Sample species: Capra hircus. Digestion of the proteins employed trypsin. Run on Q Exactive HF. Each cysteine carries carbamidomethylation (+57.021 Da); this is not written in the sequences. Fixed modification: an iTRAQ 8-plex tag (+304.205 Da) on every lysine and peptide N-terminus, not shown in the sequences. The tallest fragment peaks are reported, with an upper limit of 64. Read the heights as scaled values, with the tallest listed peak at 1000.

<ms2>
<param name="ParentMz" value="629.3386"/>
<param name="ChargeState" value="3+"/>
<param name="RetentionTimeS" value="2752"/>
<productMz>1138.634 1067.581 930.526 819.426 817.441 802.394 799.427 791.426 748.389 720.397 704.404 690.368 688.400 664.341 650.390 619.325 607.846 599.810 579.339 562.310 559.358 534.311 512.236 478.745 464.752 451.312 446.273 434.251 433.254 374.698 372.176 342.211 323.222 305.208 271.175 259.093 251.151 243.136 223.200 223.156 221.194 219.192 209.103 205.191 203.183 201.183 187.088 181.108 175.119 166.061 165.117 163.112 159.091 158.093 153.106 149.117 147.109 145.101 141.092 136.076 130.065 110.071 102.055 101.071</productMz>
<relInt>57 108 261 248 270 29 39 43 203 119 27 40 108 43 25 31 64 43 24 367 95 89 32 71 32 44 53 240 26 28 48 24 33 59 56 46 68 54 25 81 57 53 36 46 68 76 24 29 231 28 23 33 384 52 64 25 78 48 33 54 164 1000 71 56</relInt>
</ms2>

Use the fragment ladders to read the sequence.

The precursor m/z of 629.3386 at charge 3+ translates to a neutral mass of 1884.994 Da.

The y series goes from the C-terminus, and its starting value is water plus a proton (19.018):
y1 175.119: +156.101 = R
y(n) 446.273: +271.154 = an unresolved gap
y(n) 559.358: +113.085 = L/I
y(n) 688.400: +129.042 = E
y(n) 817.441: +129.041 = E
y(n) 930.526: +113.085 = L/I
y(n) 1067.581: +137.055 = H
y(n) 1138.634: +71.053 = A
Interval from the last y ion to the full peptide (MH+): 747.37 = an unresolved gap

We read the b series from the N-terminus, starting from a proton (1.007):
b1 434.251: +433.244 = E with the terminal +304.21
b2 562.310: +128.059 = Q
b3 748.389: +186.079 = W
b4 819.426: +71.037 = A

Putting the steps together: EQWAHLEEL[271.154 Da]R. This is not a full sequence. Mass does not tell L from I, so L stands for either.

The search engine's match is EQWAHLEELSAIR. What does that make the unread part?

SAI weighs 271.153, for the gap of 271.154.
Calculated mass 1885.000 Da; observed 1884.994 Da.

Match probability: 99%
Identified fragments:
m/z 101.071: immonium Q
m/z 102.055: immonium E
m/z 110.071: immonium H
m/z 158.093: y1-17
m/z 159.091: immonium W
m/z 175.119: y1
m/z 181.108: internal AH-28
m/z 209.103: internal AH
m/z 223.156: internal HL-28
m/z 243.136: internal LE
m/z 251.151: internal HL
m/z 259.093: internal EE
m/z 271.175: y2-17
m/z 342.211: y3-17
m/z 372.176: internal LEE
m/z 434.251: b1
m/z 446.273: y4
m/z 478.745: b5^2+
m/z 534.311: a2
m/z 559.358: y5
m/z 562.310: b2
m/z 599.810: b7^2+
m/z 664.341: b8^2+
m/z 688.400: y6
m/z 720.397: a3
m/z 748.389: b3
m/z 799.427: y7-18
m/z 802.394: b4-17
m/z 817.441: y7
m/z 819.426: b4
m/z 930.526: y8
m/z 1067.581: y9
m/z 1138.634: y10